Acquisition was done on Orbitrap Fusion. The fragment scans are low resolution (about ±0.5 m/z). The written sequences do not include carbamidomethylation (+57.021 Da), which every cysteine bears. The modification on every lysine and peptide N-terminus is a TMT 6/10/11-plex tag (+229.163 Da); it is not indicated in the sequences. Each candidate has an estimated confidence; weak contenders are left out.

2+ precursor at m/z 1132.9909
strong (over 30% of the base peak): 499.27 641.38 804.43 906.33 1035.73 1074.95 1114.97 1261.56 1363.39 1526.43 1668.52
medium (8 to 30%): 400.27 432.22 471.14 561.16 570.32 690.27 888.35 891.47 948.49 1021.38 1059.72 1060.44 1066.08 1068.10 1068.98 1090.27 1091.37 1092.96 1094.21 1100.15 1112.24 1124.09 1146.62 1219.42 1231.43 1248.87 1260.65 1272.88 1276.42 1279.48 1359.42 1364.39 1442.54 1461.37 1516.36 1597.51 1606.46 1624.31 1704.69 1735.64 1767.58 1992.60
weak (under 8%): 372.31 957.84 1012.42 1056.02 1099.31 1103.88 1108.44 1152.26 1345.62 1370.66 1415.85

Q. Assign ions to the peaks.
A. 372.31 is a2; 400.27 is b2; 432.22 is y3; 499.27 is b3; 561.16 is y4; 570.32 is b4; 641.38 is b5; 690.27 is y5; 804.43 is b6; 888.35 is y7-H2O; 891.47 is b7; 906.33 is y7; 948.49 is b8; 1021.38 is y8; 1090.27 is y9-H3PO4; 1124.09 is precursor-H2O++; 1146.62 is b10-H3PO4; 1219.42 is y10-H3PO4; 1261.56 is b11-H3PO4; 1276.42 is y11-H3PO4; 1359.42 is b11; 1363.39 is y12-H3PO4; 1364.39 is y12-H3PO4 iso1; 1461.37 is y12; 1526.43 is y13-H3PO4; 1597.51 is y14-H3PO4; 1606.46 is y13-H2O; 1668.52 is y15-H3PO4; 1704.69 is b14; 1735.64 is b15-H3PO4; 1767.58 is y16-H3PO4

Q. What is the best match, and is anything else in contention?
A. {"GLVAAYSGES(ph)DSEEEQER": "90%", "GLVAAYS(ph)GESDSEEEQER": "5%"}
Positional isomers that this scan does not fully resolve.

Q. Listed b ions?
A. b2, b3, b4, b5, b6, b7, b8, b11 and b14.

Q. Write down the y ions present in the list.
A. y3, y4, y5, y7, y8 and y12.

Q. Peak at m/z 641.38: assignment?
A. m/z 641.38 is b5: the first 5 residues (GLVAA), charge 1+.